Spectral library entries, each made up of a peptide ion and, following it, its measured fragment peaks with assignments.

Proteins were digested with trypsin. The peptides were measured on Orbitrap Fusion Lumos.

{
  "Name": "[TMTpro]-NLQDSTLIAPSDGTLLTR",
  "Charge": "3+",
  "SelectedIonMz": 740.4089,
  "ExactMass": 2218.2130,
  "mz": [186.340, 226.815, 226.831, 245.576, 280.605, 330.702, 354.424, 355.638, 371.186, 388.217, 419.257, 451.319, 464.244, 467.440, 473.253, 477.211, 480.759, 532.339, 660.401, 745.386, 775.424, 945.497, 959.515, 963.508, 1143.635, 1511.827, 2162.137],
  "intensity": [13, 100, 64, 12, 10, 20, 11, 11, 11, 18, 20, 17, 19, 11, 18, 10, 11, 15, 45, 12, 31, 29, 66, 15, 22, 12, 15],
  "ann": ["", "", "", "", "", "y6^2", "", "", "", "y7^2", "b1", "", "", "", "", "", "", "b2", "b3", "", "b4", "b6-H2O", "y9", "b6", "y11", "", ""]
}
Match confidence: 99%

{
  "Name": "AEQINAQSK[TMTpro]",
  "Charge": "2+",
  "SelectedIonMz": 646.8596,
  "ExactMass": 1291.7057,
  "mz": [173.092, 201.087, 214.155, 226.817, 226.832, 228.135, 230.170, 234.005, 242.149, 243.409, 299.171, 305.214, 329.145, 329.167, 338.182, 339.165, 388.287, 410.203, 451.320, 511.262, 537.814, 538.351, 577.577, 627.306, 649.384, 666.409, 737.446, 745.331, 834.465, 851.488, 862.464, 947.545, 964.573, 1155.902],
  "intensity": [12, 20, 12, 59, 15, 7, 7, 5, 8, 8, 10, 10, 83, 9, 8, 16, 9, 7, 51, 6, 10, 100, 5, 7, 24, 59, 60, 7, 19, 71, 10, 6, 18, 7],
  "ann": ["a2", "b2", "int. QI-CO", "", "", "int. IN", "", "", "int. QI", "", "int. INA", "whole tag", "b3", "", "", "", "", "", "y1", "", "y7-H2O^2", "y2", "", "b6", "y3-NH3", "y3", "y4", "", "y5-NH3", "y5", "", "y6-NH3", "y6", ""]
}
Match confidence: 99%

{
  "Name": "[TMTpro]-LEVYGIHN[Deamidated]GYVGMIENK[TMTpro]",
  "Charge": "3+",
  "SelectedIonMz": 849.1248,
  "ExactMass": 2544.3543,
  "mz": [110.071, 224.786, 226.822, 229.128, 301.393, 305.214, 418.299, 446.998, 451.321, 472.552, 491.514, 505.482, 558.824, 565.360, 616.335, 644.847, 646.412, 694.405, 712.381, 726.379, 745.343, 761.911, 804.422, 809.473, 866.493, 869.942, 951.580, 979.576, 995.551, 1159.192, 1193.115, 1194.617, 1314.708, 1526.711, 2177.050],
  "intensity": [9, 5, 100, 5, 6, 7, 6, 6, 16, 5, 6, 6, 8, 8, 9, 8, 7, 14, 13, 6, 9, 6, 12, 11, 22, 5, 6, 17, 16, 5, 10, 8, 9, 6, 7],
  "ann": ["H immonium", "", "", "", "", "whole tag", "b1", "", "y1", "", "", "", "b7^2", "y2", "b8^2", "b9^2", "b3", "y3", "", "b10^2", "", "", "b12^2", "b4", "b5", "b13^2", "a6", "b6", "y6", "", "", "", "y9", "", ""]
}
Match confidence: 99%

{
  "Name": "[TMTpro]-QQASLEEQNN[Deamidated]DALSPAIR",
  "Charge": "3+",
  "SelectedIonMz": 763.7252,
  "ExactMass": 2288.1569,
  "mz": [173.128, 175.119, 201.123, 225.653, 226.082, 226.822, 230.170, 240.097, 241.082, 243.134, 259.092, 281.170, 305.215, 316.688, 323.225, 342.685, 345.105, 351.198, 355.125, 359.239, 360.203, 376.251, 407.741, 433.272, 439.109, 439.265, 451.320, 456.292, 459.209, 524.888, 543.323, 561.331, 591.297, 604.373, 632.365, 632.418, 656.408, 660.407, 691.408, 701.389, 718.397, 719.400, 727.444, 752.052, 804.486, 814.475, 832.483, 842.469, 911.495, 939.486, 957.497, 961.527, 1014.404, 1054.513, 1071.542, 1090.566, 1182.572, 1199.600, 1328.651, 1364.821, 1368.820, 1370.842, 1371.825, 1404.619],
  "intensity": [6, 11, 7, 5, 6, 100, 7, 13, 15, 12, 9, 11, 8, 18, 5, 10, 6, 38, 4, 5, 10, 9, 16, 35, 8, 9, 10, 60, 5, 4, 68, 47, 8, 8, 56, 6, 38, 13, 6, 50, 6, 83, 76, 4, 5, 18, 46, 36, 17, 9, 44, 46, 4, 6, 55, 24, 14, 6, 6, 7, 13, 7, 6, 4],
  "ann": ["int. SL-CO", "y1", "int. SL", "", "", "", "", "", "int. EE-H2O", "int. LE", "int. EE", "", "whole tag", "", "", "", "int. NN[Deamidated]D", "", "", "y3", "", "", "", "b1", "", "y4-NH3", "", "y4", "int. SLEE", "", "y5", "b2", "y11-H2O^2", "a3", "b3", "", "y6", "", "a4", "b4-H2O", "", "b4", "y7", "", "a5", "b5-H2O", "b5", "y8", "", "y9-H2O", "y9", "b6", "", "y10-NH3", "y10", "b7", "y11-NH3", "y11", "y12", "", "", "", "", ""]
}
Match confidence: 98%